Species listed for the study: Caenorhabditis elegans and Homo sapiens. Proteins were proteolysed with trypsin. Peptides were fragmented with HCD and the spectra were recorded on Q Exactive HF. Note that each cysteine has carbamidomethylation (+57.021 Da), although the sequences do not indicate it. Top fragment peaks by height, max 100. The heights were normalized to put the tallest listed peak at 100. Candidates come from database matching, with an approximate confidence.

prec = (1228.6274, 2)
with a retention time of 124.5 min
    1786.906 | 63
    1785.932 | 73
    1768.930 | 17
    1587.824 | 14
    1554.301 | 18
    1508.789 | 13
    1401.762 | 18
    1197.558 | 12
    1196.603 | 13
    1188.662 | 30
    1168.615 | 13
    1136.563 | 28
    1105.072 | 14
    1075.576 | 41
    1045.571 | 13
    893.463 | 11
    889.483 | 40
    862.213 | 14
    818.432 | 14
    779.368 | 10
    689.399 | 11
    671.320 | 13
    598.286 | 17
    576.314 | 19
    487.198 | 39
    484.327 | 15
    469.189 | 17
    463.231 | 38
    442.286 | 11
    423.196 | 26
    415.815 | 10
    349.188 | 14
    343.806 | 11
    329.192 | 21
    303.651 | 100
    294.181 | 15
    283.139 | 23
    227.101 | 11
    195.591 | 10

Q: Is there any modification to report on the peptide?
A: Yes. Modification(s): oxidation on M7.

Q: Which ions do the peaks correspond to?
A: y3 = 349.188; y4 = 463.231; y5 = 576.314; y6 = 689.399; y7 = 818.432; y8 = 889.483; y10 = 1075.576; y11 = 1188.662; y13 = 1401.762; y15 = 1587.824; y17 = 1785.932; y17^2+ = 893.463; y22^2+ = 1136.563; b7 = 671.320; internal PAN = 283.139; internal PANGM(ox) = 487.198

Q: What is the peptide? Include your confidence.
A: LAPANGM(ox)PTGENVISVAELINAMK
Assignment confidence: very strong
Other contenders: none

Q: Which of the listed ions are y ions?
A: y3, y4, y5, y6, y7, y8, y10, y11, y13, y15, y17 and y22.

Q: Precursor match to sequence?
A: The m/z should be 1228.6298 in theory, so the error is -2.0 ppm.

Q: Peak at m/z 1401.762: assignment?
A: The m/z 1401.762 peak is y13, meaning the last 13 residues (NVISVAELINAMK), charge 1+.

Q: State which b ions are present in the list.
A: b7.